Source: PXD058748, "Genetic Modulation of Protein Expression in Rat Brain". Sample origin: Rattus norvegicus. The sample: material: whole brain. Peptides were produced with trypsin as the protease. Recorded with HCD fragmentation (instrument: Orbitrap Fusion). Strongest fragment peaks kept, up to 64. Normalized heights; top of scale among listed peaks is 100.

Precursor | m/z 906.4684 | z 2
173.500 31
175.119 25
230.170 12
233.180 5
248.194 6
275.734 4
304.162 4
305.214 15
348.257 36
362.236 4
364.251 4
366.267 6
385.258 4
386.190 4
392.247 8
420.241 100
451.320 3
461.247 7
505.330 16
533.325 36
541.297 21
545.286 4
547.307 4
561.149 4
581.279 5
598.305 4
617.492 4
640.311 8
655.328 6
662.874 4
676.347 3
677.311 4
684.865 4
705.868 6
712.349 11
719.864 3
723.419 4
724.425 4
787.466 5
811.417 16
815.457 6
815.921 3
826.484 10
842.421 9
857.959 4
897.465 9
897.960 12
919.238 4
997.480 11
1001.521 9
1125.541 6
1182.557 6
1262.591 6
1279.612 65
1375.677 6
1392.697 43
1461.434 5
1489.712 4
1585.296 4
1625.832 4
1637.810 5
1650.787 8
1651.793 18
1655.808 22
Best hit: [+304.2071]-DLPGQGEVGGHSQAR 0.99
Formula: C69[13C]7H123N23[15N]2O26
Calculated mass: 1810.9247 Da
Explained intensity: 62%
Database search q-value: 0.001
Source protein: Tankyrase 1 binding protein 1 (Tnks1bp1, D3ZF26)
Species: Rattus norvegicus
Order taken from the database: G6-E7, Q13-A14
Assigned peaks:
173.500 31 ?
175.119 25 y1
230.170 12 ?
233.180 5 ?
248.194 6 ?
275.734 4 ?
304.162 4 ?
305.214 15 whole tag
348.257 36 ?
362.236 4 ?
364.251 4 ?
366.267 6 ?
385.258 4 ?
386.190 4 ?
392.247 8 a1
420.241 100 b1
451.320 3 ?
461.247 7 y4
505.330 16 a2
533.325 36 b2
541.297 21 ?
545.286 4 ?
547.307 4 ?
561.149 4 ?
581.279 5 y5-NH3
598.305 4 y5
617.492 4 ?
640.311 8 y13²⁺
655.328 6 y6
662.874 4 ?
676.347 3 b11²⁺
677.311 4 ?
684.865 4 ?
705.868 6 ?
712.349 11 y7
719.864 3 b12²⁺
723.419 4 ?
724.425 4 ?
787.466 5 a5
811.417 16 y8
815.457 6 b5
815.921 3 ?
826.484 10 ?
842.421 9 ?
857.959 4 ?
897.465 9 p-H2O²⁺
897.960 12 p-NH3²⁺
919.238 4 ?
997.480 11 y10
1001.521 9 b7
1125.541 6 y11
1182.557 6 y12
1262.591 6 y13-NH3
1279.612 65 y13
1375.677 6 y14-NH3
1392.697 43 y14
1461.434 5 ?
1489.712 4 ?
1585.296 4 ?
1625.832 4 ?
1637.810 5 b14
1650.787 8 ?
1651.793 18 ?
1655.808 22 ?